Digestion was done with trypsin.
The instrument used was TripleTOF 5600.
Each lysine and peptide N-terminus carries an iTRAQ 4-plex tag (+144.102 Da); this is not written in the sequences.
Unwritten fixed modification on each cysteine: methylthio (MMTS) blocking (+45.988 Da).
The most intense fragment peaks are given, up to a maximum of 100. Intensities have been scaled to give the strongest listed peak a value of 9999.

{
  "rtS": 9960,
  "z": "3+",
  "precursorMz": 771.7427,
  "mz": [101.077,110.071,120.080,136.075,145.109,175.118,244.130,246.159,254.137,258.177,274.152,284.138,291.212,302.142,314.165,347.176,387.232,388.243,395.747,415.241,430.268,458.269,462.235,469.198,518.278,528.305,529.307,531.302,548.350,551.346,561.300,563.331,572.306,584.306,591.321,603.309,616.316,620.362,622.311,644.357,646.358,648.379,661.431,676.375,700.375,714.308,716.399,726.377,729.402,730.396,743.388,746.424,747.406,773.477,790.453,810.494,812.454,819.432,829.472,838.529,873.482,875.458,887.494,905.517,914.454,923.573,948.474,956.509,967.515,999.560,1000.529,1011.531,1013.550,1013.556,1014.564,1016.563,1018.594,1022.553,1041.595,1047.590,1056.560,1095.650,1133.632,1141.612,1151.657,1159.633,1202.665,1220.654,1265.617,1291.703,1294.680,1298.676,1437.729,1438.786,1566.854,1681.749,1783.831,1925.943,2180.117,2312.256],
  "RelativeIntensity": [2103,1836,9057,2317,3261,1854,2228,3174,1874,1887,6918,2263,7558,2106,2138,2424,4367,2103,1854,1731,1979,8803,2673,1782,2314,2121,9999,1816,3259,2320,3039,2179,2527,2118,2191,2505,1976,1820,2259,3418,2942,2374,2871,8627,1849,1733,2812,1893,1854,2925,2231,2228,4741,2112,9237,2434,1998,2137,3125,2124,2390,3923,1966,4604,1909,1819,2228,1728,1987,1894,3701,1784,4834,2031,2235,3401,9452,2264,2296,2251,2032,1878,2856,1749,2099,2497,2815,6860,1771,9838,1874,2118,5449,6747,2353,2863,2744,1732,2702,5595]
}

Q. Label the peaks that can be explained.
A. 291.212 -> y(1) +K | 395.747 -> y(5)++ | 905.517 -> y(6) +D | 1018.594 -> y(7) +L | 1133.632 -> y(8) +D | 1220.654 -> y(9) +S | 1291.703 -> y(10) +A | 646.358 -> y(10)++ | 1438.786 -> y(11) +F | 1566.854 -> y(12) +Q | 819.432 -> y(13)++ +A | 274.152 -> b(1) +E | 387.232 -> b(2) +L | 458.269 -> b(3) +A | 529.307 -> b(4) +A | 676.375 -> b(5) +F | 747.406 -> b(6) +A | 875.458 -> b(7) +Q | 1022.553 -> b(8) +F | 773.477 -> y(5)-NH3 | 887.494 -> y(6)-H2O | 1202.665 -> y(9)-H2O | 1011.531 -> y(17)-H2O++ | 729.402 -> b(6)-H2O | 246.159 -> a(1) | 648.379 -> a(5) | 120.080 -> imm(F) | 145.109 -> intact tag

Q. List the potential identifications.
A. ELAAFAQFASDLDEITRK
Certainty: high

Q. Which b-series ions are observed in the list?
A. b1, b2, b3, b4, b5, b6, b7 and b8.

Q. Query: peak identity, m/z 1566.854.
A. The peak at m/z 1566.854 is assigned to y(12), which represents the last 12 residues (QFASDLDEITRK), charge 1+.